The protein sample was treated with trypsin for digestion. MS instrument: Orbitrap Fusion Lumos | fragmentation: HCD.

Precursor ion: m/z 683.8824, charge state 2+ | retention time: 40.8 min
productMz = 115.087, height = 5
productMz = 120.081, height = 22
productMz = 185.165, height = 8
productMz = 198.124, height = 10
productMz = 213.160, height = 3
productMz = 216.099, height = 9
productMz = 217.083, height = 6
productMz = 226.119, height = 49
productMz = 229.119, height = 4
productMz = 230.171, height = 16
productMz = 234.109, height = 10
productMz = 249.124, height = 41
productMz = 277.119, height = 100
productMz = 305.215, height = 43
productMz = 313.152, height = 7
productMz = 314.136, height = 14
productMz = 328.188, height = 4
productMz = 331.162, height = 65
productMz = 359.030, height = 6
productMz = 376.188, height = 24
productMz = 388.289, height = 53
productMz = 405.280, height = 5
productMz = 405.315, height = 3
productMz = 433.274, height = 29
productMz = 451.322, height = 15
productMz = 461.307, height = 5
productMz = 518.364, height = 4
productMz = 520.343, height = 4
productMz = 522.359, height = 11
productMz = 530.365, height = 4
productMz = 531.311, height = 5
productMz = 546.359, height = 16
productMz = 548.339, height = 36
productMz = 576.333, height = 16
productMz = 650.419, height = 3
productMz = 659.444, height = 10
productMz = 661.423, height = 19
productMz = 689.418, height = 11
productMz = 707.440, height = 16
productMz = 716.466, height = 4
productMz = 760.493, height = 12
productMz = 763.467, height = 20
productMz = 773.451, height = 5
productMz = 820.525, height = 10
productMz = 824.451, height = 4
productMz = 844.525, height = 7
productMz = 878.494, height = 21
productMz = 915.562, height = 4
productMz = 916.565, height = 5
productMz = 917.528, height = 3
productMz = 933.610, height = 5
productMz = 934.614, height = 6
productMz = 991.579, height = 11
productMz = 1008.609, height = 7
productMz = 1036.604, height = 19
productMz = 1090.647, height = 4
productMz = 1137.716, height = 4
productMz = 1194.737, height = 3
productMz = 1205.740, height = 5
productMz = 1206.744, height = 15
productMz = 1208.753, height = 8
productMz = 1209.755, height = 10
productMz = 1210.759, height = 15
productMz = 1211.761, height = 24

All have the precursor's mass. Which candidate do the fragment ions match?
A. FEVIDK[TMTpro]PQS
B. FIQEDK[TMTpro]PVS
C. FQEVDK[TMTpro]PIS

A; FEVIDK[TMTpro]PQS. Matched b and y fragment ions: 9 for A, 0 for B and 0 for C.

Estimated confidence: 99%
Marked peaks:
* 234.109 = y2
* 331.162 = y3
* 763.467 = y4
* 878.494 = y5
* 991.579 = y6
* 1090.647 = y7
* 277.119 = b2
* 376.188 = b3
* 1036.604 = b6
* 216.099 = y2-H2O
* 217.083 = y2-NH3
* 313.152 = y3-H2O
* 314.136 = y3-NH3
* 249.124 = a2
* 1008.609 = a6
* 328.188 = VID internal
* 661.423 = IDK[TMTpro] internal
* 760.493 = VIDK[TMTpro] internal
* 773.451 = DK[TMTpro]PQ internal
* 120.081 = immonium F
* 305.215 = whole tag